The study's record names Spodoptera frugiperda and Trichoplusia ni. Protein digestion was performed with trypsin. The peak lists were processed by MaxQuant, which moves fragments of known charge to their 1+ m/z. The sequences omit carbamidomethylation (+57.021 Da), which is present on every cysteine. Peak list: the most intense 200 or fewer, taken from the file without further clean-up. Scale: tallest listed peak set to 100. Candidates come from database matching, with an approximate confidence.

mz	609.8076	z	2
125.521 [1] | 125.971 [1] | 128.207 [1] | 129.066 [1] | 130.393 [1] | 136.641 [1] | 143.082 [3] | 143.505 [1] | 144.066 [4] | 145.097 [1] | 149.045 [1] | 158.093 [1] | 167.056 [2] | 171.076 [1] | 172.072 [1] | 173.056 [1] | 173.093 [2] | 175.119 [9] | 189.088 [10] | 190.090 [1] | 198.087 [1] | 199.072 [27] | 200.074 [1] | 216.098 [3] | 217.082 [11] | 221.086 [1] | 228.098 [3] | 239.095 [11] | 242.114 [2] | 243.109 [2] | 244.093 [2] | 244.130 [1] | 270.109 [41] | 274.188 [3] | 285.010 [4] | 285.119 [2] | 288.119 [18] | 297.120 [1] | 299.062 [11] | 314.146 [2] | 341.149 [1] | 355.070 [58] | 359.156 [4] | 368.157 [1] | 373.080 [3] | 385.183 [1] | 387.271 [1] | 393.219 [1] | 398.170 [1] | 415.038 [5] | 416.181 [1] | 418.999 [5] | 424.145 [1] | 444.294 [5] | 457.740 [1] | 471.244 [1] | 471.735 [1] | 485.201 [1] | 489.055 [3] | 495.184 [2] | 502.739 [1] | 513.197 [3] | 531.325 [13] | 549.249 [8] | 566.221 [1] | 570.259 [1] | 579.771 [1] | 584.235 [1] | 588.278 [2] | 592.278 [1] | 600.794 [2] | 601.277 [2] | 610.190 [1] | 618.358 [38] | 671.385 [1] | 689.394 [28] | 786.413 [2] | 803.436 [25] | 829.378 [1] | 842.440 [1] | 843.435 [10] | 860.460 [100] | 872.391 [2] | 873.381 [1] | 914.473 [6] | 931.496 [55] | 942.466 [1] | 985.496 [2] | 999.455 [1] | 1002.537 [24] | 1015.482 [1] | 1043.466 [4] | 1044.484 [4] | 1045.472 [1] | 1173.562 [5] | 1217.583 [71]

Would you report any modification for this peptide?
None to report.

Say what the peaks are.
- 129.066: int AG
- 143.082: int AA
- 145.097: int TA-CO
- 158.093: y1-NH3
- 172.072: int GN
- 173.093: int TA
- 175.119: y1
- 189.088: a2
- 190.090: a2 13C
- 199.072: b2-H2O
- 200.074: b2-H2O 13C
- 217.082: b2
- 243.109: int AGN
- 244.130: int TAA
- 270.109: b3-H2O
- 274.188: y2
- 288.119: b3
- 314.146: int AAGN
- 341.149: b4-H2O
- 359.156: b4
- 387.271: y3
- 393.219: y8-H2O²⁺
- 398.170: b5-H2O
- 416.181: b5
- 444.294: y4
- 457.740: y10-NH3²⁺
- 513.197: b6-NH3
- 531.325: y5
- 584.235: b7-NH3
- 618.358: y6
- 671.385: y7-H2O
- 689.394: y7
- 786.413: y8-NH3
- 803.436: y8
- 843.435: y9-NH3
- 860.460: y9
- 914.473: y10-NH3
- 931.496: y10
- 1002.537: y11

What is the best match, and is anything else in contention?
DTAAGNASSGLVR
Match probability: 99%

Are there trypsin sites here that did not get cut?
No, none.

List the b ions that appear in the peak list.
b2, b3, b4 and b5.